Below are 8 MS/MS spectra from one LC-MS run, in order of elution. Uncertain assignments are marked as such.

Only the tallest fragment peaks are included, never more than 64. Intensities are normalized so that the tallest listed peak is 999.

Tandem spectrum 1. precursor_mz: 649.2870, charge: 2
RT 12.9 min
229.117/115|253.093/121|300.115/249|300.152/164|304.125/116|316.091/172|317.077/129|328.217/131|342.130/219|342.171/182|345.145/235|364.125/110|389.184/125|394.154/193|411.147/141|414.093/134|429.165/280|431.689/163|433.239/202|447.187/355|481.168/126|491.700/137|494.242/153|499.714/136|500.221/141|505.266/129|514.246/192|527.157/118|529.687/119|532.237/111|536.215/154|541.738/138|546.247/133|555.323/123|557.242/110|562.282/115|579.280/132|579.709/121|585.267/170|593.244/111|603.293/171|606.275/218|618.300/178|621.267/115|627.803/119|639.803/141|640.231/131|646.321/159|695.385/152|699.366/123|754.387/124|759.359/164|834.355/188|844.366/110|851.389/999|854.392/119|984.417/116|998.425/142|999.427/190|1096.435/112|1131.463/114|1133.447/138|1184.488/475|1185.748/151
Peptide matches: {"LGEM[Oxidation]W[Oxidation]SEQSAK": "tentative"}
Labelled peaks: y4 433.239 | y5 +E 562.282 | y7 +W[Oxidation]S 851.389 | y8 +M[Oxidation] 998.425 | y8^2+ 499.714 | y10 +GE 1184.488 | b3 +LGE 300.152 | b4 +M[Oxidation] 447.187 | y7-17 834.355 | b5-64 585.267 | b10-18 1133.447

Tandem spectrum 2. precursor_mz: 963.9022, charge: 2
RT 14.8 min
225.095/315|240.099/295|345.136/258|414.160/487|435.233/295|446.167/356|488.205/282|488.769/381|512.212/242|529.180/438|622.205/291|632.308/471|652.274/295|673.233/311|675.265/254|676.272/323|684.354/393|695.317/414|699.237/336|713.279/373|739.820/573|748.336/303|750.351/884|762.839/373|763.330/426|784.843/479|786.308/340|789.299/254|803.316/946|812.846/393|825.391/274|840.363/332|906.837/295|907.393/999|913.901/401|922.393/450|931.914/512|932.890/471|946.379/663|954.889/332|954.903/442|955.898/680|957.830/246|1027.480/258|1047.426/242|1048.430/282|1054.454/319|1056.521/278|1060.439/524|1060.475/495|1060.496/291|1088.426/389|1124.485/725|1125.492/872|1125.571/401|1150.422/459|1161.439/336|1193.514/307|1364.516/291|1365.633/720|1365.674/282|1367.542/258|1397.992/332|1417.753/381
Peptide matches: unassigned

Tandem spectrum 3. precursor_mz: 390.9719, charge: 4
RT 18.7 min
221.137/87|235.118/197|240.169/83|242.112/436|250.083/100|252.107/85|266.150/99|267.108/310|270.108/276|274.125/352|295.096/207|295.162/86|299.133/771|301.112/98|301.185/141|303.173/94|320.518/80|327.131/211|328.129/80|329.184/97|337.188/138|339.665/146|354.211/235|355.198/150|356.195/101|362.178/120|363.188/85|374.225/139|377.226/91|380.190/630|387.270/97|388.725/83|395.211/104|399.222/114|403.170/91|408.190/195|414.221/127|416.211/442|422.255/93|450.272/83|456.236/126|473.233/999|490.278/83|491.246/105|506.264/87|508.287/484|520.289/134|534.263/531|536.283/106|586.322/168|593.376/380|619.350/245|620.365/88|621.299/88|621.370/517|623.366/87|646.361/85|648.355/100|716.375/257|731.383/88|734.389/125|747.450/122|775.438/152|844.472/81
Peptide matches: {"IKIEHPGLSIGDT[Dehydrated]AK": "speculative"}
Labelled peaks: y3 +T[Dehydrated]AK 301.185 | y4 +D 416.211 | y5 +G 473.233 | y6 +I 586.322 | b5 621.370 | b7 +PG 775.438 | a5 593.376 | a7 747.450

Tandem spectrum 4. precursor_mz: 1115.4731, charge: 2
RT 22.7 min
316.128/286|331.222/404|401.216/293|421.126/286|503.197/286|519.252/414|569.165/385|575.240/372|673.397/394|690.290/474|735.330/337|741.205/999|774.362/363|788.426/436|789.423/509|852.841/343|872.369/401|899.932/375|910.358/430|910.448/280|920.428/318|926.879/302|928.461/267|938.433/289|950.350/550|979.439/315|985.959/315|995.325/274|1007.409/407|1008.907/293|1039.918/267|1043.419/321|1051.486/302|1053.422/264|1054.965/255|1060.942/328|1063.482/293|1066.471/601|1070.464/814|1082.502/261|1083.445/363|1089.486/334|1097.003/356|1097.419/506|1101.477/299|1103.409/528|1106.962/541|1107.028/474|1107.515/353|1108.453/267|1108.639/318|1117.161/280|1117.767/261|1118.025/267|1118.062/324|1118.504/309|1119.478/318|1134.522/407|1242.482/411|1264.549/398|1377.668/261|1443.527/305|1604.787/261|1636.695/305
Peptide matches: {"[Glu->pyro-Glu]-EC[Carbamidomethyl]C[Carbamidomethyl]HGDLLEC[Carbamidomethyl]ADDRADLAK": "speculative"}
Labelled peaks: y6 673.397 | y7 +D 788.426 | y10 +C[Carbamidomethyl]AD 1134.522 | y14 1604.787 | y16^2+ +HG 899.932 | b4 569.165 | b6 +GD 741.205 | b16^2+ 950.350 | precursor-17^2+ 1106.962

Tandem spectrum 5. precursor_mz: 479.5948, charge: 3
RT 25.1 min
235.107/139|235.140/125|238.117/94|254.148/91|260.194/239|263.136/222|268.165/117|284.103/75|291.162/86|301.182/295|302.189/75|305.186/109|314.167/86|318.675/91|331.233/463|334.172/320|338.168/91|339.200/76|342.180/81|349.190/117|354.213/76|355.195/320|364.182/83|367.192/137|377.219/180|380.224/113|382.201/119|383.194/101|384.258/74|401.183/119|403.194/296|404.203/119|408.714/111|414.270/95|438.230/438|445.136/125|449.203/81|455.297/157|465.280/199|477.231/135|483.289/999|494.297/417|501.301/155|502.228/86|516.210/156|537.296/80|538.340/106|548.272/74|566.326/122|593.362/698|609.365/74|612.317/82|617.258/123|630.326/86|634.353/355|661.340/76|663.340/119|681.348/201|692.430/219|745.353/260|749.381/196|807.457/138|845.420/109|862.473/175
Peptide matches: {"KT[Dehydrated]VTAM[Oxidation]DVVYALK": "tentative", "KTVT[Dehydrated]AM[Oxidation]DVVYALK": "tentative"}
Labelled peaks for the leading candidate: y2 +LK 260.194 | y3 +A 331.233 | y4 +Y 494.297 | y5 +V 593.362 | y6 +V 692.430 | y7 +D 807.457 | b5 483.289 | b6 +M[Oxidation] 630.326 | b7 +D 745.353 | b5-18 465.280 | b6-64 566.326 | b6-18 612.317 | a5 455.297 | int VYA 334.172 | int T[Dehydrated]VTA 355.195 | int DVVY 477.231

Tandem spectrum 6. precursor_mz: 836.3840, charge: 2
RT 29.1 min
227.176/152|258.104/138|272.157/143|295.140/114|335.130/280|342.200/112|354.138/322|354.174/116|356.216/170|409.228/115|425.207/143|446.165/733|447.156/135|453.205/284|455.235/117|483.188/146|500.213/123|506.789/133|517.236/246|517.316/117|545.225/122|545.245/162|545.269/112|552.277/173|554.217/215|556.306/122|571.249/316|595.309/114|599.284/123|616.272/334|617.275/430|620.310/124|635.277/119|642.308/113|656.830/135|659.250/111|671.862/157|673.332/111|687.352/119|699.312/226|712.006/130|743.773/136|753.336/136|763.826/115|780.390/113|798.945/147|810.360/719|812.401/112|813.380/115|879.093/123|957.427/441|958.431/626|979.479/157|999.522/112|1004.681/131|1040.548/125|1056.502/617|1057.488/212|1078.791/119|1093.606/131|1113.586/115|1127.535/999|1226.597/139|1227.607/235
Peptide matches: {"YD[Dehydrated]GQVAVFGSDFQEK": "speculative"}
Labelled peaks: y6 753.336 | y7 +G 810.360 | y8 +F 957.427 | y9 +V 1056.502 | y10 +A 1127.535 | y11 +V 1226.597 | b4 446.165 | b6 +VA 616.272

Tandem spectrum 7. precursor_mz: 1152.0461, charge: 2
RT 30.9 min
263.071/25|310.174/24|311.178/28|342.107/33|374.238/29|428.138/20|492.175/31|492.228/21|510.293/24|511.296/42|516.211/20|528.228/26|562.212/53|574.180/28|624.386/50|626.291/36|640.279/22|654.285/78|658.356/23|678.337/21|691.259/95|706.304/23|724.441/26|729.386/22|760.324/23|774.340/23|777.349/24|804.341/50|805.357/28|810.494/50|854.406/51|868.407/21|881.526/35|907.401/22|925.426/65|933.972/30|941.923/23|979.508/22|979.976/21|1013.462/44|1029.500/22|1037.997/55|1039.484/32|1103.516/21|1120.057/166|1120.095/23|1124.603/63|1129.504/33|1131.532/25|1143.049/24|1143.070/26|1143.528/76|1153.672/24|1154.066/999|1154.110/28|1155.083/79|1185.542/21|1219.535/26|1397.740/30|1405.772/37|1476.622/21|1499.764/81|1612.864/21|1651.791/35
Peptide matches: no reliable match

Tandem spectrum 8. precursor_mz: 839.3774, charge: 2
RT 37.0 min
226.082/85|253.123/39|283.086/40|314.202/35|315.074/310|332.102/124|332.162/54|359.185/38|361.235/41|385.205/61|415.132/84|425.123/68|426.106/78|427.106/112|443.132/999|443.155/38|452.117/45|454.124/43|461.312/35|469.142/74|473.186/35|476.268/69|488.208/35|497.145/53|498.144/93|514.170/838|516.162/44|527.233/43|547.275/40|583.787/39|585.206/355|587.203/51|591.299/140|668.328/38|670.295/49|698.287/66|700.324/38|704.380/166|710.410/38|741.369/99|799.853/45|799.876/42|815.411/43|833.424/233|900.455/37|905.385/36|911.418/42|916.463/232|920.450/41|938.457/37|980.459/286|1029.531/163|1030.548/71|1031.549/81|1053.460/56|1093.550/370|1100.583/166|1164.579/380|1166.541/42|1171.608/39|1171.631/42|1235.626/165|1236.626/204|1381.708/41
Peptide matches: {"C[Carbamidomethyl]GNQ[Ammonia-loss]AAIM[Oxidation]ELDDTLK": "fair", "C[Carbamidomethyl]GN[Ammonia-loss]QAAIM[Oxidation]ELDDTLK": "speculative"}
Labelled peaks for the leading candidate: y4 476.268 | y5 +D 591.299 | y6 +L 704.380 | y7 +E 833.424 | y8 +M[Oxidation] 980.459 | y9 +I 1093.550 | y9^2+ 547.275 | y10 +A 1164.579 | y11 +A 1235.626 | b3 +C[Carbamidomethyl]GN 332.102 | b4 +Q[Ammonia-loss] 443.132 | b5 +A 514.170 | b6 +A 585.206 | b7 +I 698.287 | y7-18 815.411 | y8-64 916.463 | y10-64 1100.583 | b3-17 315.074 | b4-18 425.123 | b4-17 426.106 | b5-17 497.145 | a7 670.295 | int NQ[Ammonia-loss] 226.082 | int AIM[Oxidation] 332.162 | int ELDD 473.186 | y11 M+1 1236.626

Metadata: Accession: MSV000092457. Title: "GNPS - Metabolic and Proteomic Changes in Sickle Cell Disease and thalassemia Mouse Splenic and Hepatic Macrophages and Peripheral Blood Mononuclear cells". The sample was sourced from Mus musculus. The study asks how macrophage metabolism and proteome are reprogrammed in two mouse models of beta-globin disorders: Berkeley sickle cell mice (Berk-ss) and beta-thalassemia mice (Hbbth3/+). Both are compared with background C57BL6/J mice. Spleen macrophages, liver macrophages and peripheral blood mononuclear cells were profiled by metabolomics and proteomics. The sample: material: spleen macrophages; health: beta-thalassemia; genotype: Hbbth3/+ (heterozygous beta1/beta2 globin deletion). For digestion, trypsin was used. The experiment used timsTOF Pro 2 as its mass spectrometer.